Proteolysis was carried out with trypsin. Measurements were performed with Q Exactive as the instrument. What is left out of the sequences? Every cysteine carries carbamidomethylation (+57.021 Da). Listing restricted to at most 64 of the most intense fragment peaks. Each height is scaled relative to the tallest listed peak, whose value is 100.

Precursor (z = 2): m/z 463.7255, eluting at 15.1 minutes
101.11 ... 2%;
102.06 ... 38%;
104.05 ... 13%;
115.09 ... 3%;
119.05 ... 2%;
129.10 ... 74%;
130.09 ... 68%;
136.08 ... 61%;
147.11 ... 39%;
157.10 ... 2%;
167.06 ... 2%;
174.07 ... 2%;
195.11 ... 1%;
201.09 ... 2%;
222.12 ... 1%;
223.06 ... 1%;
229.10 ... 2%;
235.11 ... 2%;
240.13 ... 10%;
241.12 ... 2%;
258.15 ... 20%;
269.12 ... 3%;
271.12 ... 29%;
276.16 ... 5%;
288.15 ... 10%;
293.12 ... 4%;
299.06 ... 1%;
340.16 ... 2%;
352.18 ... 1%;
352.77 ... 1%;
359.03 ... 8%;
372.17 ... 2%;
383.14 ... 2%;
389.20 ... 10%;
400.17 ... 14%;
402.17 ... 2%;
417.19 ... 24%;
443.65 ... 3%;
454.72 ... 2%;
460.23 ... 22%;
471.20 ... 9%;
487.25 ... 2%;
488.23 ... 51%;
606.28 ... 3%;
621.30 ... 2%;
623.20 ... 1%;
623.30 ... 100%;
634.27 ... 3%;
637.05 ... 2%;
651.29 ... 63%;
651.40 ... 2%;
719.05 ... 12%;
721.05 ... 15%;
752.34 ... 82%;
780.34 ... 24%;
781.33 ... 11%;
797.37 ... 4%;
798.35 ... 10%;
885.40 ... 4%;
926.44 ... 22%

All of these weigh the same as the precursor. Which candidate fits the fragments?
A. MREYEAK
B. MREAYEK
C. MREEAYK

MREAYEK, listed as B. Looking at matched b and y ions, we get 4 for A, 7 for B and 4 for C.

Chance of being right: 0.99
Annotated peaks:
a5	623.30
a6	752.34
y1-18	129.10
y1-17	130.09
b5	651.29
Y immonium	136.08
b4	488.23
y1	147.11
E immonium	102.06
b2-17	271.12
b3	417.19
b6	780.34
a4	460.23
p	926.44
y2-18	258.15
b3-17	400.17
M immonium	104.05
b2	288.15
a3	389.20
b4-17	471.20
y2	276.16
internal YE	293.12
b5-17	634.27
p-18^2+	454.72
internal EA	201.09
internal AY	235.11
y5-18	621.30
K immonium	101.11